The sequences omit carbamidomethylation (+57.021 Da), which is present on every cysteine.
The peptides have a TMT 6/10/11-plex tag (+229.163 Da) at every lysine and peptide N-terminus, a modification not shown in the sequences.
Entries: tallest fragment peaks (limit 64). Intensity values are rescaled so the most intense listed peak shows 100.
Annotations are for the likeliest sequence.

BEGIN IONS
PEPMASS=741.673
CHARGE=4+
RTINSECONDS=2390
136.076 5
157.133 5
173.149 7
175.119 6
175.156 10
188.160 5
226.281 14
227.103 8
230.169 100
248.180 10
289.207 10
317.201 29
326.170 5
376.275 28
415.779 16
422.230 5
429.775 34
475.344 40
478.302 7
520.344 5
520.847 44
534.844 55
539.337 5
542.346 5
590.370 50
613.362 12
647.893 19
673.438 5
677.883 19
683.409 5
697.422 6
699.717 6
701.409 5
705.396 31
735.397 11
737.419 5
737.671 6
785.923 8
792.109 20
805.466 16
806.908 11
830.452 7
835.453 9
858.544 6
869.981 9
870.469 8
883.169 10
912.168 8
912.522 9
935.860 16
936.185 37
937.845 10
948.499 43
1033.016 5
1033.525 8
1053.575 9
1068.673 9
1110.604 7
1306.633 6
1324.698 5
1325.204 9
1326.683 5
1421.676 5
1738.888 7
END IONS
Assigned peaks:
- y_1, 376.275
- y_2, 475.344
- y_3, 590.370
- y_4, 705.396
- y_6^2, 613.362
- y_7^2, 677.883
- y_8^2, 735.397
- y_9^2, 785.923
- y_10^2, 835.453
- y_12^2, 948.499
- y_14^2, 1053.575
- y_17^3, 883.169
- b_1, 317.201
- b_4, 858.544
- b_4^2, 429.775
- b_5^2, 478.302
- b_6, 1068.673
- b_6^2, 534.844
- b_8^2, 647.893
- b_9^2, 697.422
- b_11^2, 805.466
- b_12^2, 869.981
- b_15^3, 792.109
- b_16^3, 830.452
- a_1, 289.207
- parent-17^4, 737.419
- internal PE, 227.103
- internal PEV, 326.170
- internal PSK, 542.346
- immonium Y, 136.076
- whole tag, 230.169
- parent-17^4+i, 737.671
Putative IDs: {"SPSKPLPEVTDEYKN[Deamidated]DVK": "secure"}
Mods: deamidation on N15 | Molecular formula: C122[13C]16H223N25[15N]4O41 | Monoisotopic mass: 2962.6674 Da | Intensity explained: 67% | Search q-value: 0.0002 | Source protein: Lupus La protein (SSB, P05455) | Position in protein: 92-109

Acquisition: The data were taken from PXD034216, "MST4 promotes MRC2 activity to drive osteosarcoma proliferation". The specimen is from Homo sapiens. Digestion: trypsin. Which instrument and fragmentation? Orbitrap Fusion and HCD.